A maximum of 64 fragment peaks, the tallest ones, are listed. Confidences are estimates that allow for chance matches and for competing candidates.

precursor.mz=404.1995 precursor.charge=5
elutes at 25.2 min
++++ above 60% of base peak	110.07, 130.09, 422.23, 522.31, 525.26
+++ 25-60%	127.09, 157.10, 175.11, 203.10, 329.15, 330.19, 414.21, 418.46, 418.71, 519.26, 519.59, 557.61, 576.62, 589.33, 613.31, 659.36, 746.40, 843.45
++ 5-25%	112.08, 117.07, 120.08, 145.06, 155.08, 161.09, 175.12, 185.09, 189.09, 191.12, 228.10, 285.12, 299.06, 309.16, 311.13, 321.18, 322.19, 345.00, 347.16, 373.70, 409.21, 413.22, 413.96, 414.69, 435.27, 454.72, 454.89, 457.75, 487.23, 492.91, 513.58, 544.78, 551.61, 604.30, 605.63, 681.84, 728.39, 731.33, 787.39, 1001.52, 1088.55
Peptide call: TTSGPPNHHSSAPSHSLFR (prob. 99%)
Modifications: none | Theoretical neutral mass: 2015.9562 Da | Precursor error: +2.4 ppm | Share of listed intensity explained: 67% | Cleavages seen: 17 of 18 | Residues the ladder does not order: none
Assigned peaks: 175.12 [y1], 322.19 [y2], 435.27 [y3], 522.31 [y4], 659.36 [y5], 330.19 [y5++], 746.40 [y6], 373.70 [y6++], 843.45 [y7], 422.23 [y7++], 457.75 [y8++], 1001.52 [y9], 1088.55 [y10], 544.78 [y10++], 613.31 [y11++], 409.21 [y11+++], 681.84 [y12++], 454.89 [y12+++], 492.91 [y13+++], 787.39 [y14++], 525.26 [y14+++], 557.61 [y15+++], 576.62 [y16+++], 605.63 [y17+++], 203.10 [b2], 347.16 [b4], 321.18 [y5-H2O++], 728.39 [y6-H2O], 413.22 [y7-H2O++], 604.30 [y11-H2O++], 185.09 [b2-H2O], 329.15 [b4-H2O], 175.11 [a2], 117.07 [internal-SG-CO], 127.09 [internal-GP-CO], 145.06 [internal-SG], 155.08 [internal-GP], 161.09 [internal-TS-CO], 189.09 [internal-TS], 309.16 [internal-PPN], 110.07 [imm H], 120.08 [imm F]

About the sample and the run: The specimen is from Homo sapiens. Enzyme: trypsin. Fragmentation | HCD.